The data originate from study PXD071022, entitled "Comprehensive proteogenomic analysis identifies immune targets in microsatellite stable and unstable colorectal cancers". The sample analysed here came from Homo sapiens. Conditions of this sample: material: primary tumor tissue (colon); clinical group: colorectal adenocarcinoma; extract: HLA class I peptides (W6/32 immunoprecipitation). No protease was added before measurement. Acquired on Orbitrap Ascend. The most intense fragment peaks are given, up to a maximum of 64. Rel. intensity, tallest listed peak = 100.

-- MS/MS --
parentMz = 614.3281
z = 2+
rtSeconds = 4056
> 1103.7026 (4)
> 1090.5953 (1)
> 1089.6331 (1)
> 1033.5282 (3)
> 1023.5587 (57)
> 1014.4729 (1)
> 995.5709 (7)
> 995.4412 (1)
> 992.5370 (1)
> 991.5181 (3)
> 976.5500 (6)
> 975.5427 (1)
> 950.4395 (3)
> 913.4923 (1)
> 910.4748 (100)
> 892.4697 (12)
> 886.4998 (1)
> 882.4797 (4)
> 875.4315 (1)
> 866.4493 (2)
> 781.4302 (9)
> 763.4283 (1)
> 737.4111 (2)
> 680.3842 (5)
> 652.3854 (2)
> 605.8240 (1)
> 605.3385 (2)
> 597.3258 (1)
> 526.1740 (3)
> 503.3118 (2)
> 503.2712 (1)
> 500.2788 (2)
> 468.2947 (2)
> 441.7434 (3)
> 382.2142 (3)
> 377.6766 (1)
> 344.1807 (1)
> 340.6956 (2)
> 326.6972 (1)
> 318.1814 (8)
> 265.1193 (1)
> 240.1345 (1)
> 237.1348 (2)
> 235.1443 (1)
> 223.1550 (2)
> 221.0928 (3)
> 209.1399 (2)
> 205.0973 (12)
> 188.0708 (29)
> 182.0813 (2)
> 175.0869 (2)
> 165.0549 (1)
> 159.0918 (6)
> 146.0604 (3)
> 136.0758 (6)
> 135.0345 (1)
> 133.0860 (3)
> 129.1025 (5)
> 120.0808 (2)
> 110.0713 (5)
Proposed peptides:
1) HVRSTVTELW (near certain)
Modifications: none
Elemental formula: C55H86N16O16
Calculated mass: 1226.6408 Da
Precursor error: +0.7 ppm
Source protein: DnaJ homolog subfamily C member 10 (DNAJC10, Q8IXB1)
Species: Homo sapiens
Neutral mass: 1226.642 Da
Order not fixed by the main ion series: R3-V6
Peaks accounted for:
110.0713	H immonium
159.0918	W immonium
205.0973	y1
209.1399	a2
237.1348	b2
318.1814	y2
340.6956	b6^2+
344.1807	int(TEL)
382.2142	b7-H2O^2+
652.3854	a6
680.3842	b6
763.4283	b7-H2O
781.4302	b7
882.4797	a8
892.4697	b8-H2O
910.4748	b8
991.5181	y8
1023.5587	b9
1090.5953	y9